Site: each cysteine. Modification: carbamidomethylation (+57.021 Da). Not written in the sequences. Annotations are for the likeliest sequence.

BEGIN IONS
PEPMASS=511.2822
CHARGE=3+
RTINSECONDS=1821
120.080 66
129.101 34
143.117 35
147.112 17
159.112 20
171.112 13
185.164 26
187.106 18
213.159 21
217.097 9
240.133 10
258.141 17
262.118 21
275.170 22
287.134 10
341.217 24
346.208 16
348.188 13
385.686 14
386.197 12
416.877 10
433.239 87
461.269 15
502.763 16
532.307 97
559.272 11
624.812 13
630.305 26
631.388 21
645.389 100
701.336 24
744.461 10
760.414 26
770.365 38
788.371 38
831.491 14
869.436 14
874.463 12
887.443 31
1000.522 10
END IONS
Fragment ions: 147.112 (y_1+ +K), 275.170 (y_2+ +Q), 346.208 (y_3+ +A), 433.239 (y_4+ +S), 532.307 (y_5+ +V), 645.389 (y_6+ +L), 744.461 (y_7+ +V), 831.491 (y_8+ +S), 559.272 (b_5+), 630.305 (b_6+ +A), 701.336 (b_7+ +A), 788.371 (b_8+ +S), 887.443 (b_9+ +V), 1000.522 (b_10+ +L), 129.101 (y_1-H2O+), 258.141 (y_2-NH3+), 770.365 (b_8-H2O+), 385.686 (b_8-H2O++), 869.436 (b_9-H2O+), 159.112 (int(SV-CO)), 185.164 (int(VL-CO)), 187.106 (int(SV)), 213.159 (int(VL)), 287.134 (int(SAQ))
Hits: {"SKVDEAASVLVSAQK": 0.99}
Modified residues: none; Monoisotopic mass: 1530.8253 Da; Mass error: -0.4 ppm; Bond coverage: 10 of 14; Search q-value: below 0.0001

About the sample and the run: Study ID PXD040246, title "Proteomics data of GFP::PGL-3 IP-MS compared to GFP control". Biological source: Caenorhabditis elegans. Experimental condition: material: embryos; treatment: heat stress (26 °C); extract: GFP-Trap immunoprecipitation. Digestion: trypsin. Recorded with HCD fragmentation (instrument: Orbitrap Exploris 480).